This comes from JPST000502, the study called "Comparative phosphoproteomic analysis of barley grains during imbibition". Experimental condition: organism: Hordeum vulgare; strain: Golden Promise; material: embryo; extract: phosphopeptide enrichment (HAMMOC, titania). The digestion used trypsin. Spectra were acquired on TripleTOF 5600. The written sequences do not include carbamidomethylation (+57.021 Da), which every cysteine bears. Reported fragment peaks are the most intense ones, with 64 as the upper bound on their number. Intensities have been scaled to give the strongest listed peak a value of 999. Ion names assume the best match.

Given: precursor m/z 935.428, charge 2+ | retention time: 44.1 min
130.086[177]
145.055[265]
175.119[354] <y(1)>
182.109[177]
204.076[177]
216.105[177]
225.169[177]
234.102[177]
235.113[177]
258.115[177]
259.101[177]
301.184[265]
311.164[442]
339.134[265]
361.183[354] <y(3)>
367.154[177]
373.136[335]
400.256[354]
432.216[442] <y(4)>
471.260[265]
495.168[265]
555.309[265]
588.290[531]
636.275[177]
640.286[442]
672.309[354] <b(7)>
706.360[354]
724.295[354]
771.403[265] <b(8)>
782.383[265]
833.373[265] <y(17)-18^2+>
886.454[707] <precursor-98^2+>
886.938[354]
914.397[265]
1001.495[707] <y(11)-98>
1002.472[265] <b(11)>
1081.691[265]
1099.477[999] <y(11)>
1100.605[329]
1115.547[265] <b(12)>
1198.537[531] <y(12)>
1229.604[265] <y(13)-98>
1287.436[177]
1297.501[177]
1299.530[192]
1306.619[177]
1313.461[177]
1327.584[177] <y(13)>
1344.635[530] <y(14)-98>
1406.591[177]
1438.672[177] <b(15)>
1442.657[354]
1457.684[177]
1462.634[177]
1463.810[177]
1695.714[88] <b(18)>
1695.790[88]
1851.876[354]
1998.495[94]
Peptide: VSAGIDEVGSSIS(+79.97)GVAGER
Assignment confidence: more likely than not, 80%
Lower-ranked matches: VSAGIDEVGSS(+79.97)ISGVAGER [less likely, 5%]
The site of the modification is ambiguous.
Measured neutral mass: 1868.841 Da